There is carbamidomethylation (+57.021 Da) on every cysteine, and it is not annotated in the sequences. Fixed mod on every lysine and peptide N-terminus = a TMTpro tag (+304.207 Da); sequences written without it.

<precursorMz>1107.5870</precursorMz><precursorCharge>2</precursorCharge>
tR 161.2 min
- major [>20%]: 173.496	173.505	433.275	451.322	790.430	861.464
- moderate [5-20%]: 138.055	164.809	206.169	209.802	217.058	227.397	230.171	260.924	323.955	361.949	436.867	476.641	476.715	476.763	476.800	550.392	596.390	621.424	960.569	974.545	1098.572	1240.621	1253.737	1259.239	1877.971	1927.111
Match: QLEDAIEDCTNAVK (99%)
Mods: only the fixed ones; Chemical formula: C81[13C]14H158N20[15N]4O33S; Matched intensity: 35%; Backbone bonds with an ion: 7 of 13; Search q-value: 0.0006; Protein's organism: Mus musculus; Order taken from the database: L2-D4, E7-N11
Annotated peaks:
451.322 y1
433.275 b1
861.464 b5
790.430 b4
974.545 b6
550.392 y2
621.424 y3
1098.572 parent-H2O²⁺
1240.621 y8

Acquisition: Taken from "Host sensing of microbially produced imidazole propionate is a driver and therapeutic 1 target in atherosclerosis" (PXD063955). Origin (species): Mus musculus. The peptides result from digestion with trypsin. Precursors were fragmented using HCD; instrument: Orbitrap Fusion.